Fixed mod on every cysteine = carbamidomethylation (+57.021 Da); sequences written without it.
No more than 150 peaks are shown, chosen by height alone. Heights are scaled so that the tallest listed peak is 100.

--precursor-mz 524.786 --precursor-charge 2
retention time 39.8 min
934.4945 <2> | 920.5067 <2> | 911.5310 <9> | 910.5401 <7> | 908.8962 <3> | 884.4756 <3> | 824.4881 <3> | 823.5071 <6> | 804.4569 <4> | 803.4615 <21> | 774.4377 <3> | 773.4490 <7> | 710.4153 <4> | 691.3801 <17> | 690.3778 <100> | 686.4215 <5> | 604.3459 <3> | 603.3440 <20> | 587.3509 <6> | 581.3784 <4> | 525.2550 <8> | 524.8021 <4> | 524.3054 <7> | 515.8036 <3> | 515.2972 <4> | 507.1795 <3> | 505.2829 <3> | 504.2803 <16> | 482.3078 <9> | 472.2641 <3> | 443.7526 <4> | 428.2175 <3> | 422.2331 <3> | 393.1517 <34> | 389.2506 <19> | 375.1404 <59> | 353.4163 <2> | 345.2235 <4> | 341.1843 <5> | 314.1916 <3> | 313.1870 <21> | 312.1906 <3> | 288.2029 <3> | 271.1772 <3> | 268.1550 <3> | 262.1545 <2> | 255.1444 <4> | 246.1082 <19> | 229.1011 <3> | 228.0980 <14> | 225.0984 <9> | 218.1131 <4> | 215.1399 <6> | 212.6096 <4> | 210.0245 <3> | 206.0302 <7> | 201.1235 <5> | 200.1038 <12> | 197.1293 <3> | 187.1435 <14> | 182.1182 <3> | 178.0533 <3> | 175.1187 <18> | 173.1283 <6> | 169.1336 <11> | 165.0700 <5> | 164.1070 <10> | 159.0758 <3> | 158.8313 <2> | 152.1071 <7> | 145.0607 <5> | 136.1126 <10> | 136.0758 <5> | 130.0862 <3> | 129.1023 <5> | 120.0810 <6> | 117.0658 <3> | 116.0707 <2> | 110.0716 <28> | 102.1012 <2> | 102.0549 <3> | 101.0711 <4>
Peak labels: a_2 = 117.0658, b_2 = 145.0607, y_1 = 175.1187, a_3 = 218.1131, b_3-H2O = 228.0980, b_3-H2O isotope = 229.1011, b_3 = 246.1082, y_2-NH3 = 271.1772, y_2 = 288.2029, b_4-H2O = 341.1843, y_3 = 389.2506, b_5-H2O = 428.2175, y_8-H2O 2+ = 443.7526, y_9-H2O 2+ = 472.2641, y_4 = 504.2803, y_4 isotope = 505.2829, y_5 = 603.3440, y_5 isotope = 604.3459, y_6 = 690.3778, y_6 isotope = 691.3801, y_7 = 803.4615
Assignment: SGTISVN[Deamidated]TLR [0.99]
Modifications: deamidation on N7; Molecular formula: C43H77N13O17; Cleavages seen: 8 of 9; Neutral mass: 1047.557 Da

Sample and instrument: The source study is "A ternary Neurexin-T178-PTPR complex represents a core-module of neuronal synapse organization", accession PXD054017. Organisms in this study: Mus musculus and Rattus norvegicus. Peptides were produced with trypsin as the protease.